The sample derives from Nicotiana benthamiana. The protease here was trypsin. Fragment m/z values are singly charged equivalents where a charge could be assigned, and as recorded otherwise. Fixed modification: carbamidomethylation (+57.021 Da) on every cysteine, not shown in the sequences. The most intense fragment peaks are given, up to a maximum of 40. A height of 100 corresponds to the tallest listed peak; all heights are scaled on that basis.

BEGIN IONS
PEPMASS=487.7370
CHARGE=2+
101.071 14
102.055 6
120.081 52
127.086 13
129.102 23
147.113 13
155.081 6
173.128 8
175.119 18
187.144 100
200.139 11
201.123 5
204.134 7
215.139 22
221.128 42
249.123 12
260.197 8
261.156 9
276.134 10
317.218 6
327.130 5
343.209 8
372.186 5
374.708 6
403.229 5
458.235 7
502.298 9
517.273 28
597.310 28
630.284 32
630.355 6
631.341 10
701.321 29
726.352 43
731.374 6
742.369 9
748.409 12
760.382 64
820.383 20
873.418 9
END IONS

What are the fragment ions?
102.06 = imm E; 120.08 = imm F; 175.12 = y1; 221.13 = a2; 249.12 = b2; 403.23 = y3; 597.31 = y5; 726.35 = y6; 873.42 = y7

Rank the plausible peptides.
1. TFEGHLDR 0.99